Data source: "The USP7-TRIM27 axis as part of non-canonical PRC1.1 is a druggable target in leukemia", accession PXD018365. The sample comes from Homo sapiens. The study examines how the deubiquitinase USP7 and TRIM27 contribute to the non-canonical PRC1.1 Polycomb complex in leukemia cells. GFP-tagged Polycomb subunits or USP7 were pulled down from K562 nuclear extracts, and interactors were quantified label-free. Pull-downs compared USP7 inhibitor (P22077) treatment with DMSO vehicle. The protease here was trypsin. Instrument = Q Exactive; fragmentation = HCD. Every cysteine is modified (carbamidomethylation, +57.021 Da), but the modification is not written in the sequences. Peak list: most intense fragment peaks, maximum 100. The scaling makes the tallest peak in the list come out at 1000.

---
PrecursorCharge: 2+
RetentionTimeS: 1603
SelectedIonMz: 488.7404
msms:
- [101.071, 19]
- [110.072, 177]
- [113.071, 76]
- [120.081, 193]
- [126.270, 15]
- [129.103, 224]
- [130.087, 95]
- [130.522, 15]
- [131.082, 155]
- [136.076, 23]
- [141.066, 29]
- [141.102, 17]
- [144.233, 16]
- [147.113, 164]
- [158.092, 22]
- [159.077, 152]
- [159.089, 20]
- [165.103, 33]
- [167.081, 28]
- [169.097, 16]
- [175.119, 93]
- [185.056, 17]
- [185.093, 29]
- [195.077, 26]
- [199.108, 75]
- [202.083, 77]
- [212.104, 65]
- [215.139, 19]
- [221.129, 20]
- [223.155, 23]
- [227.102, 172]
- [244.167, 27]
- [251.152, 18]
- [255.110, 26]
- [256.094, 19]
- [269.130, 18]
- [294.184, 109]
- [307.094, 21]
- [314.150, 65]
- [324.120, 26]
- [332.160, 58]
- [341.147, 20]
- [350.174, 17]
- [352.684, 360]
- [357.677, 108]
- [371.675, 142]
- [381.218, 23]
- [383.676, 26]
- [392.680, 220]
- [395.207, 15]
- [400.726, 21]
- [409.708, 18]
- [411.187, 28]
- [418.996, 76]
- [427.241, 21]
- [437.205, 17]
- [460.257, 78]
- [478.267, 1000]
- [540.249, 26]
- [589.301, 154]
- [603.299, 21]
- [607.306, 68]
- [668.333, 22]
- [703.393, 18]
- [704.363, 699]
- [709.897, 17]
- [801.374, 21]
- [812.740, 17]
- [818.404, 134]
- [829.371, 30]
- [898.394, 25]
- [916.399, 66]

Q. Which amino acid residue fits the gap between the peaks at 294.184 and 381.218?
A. A residue mass of 87.032, that of serine (S), matches the observed gap of 87.034.

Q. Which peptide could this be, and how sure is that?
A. ASNPEPSFK
ID confidence: 99%

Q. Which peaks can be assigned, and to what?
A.
immonium F 120.08
y1-H2O 129.10
y1-NH3 130.09
a2 131.08
b2-H2O 141.07
y1 147.11
b2 159.08
internal PS-H2O 167.08
internal PS 185.09
internal PE-CO 199.11
internal SN 202.08
internal NP 212.10
internal PE 227.10
b3-H2O 255.11
b3-NH3 256.09
y2 294.18
internal PSF-H2O 314.15
internal PSF 332.16
internal NPE 341.15
y6 2+ 352.68
y3 381.22
y7 2+ 409.71
internal PEPS 411.19
y4-H2O 460.26
y4 478.27
y5-H2O 589.30
y5 607.31
y6 704.36
y7-NH3 801.37
y7 818.40

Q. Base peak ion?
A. For m/z 478.267, the assignment is y4: the last 4 residues (PSFK), charge 1+.

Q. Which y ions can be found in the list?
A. y1, y2, y3, y4, y5, y6 and y7.

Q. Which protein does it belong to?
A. BCL-6 corepressor (BCOR, Q6W2J9), residues 619 to 627.

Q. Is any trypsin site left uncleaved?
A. Count: 0.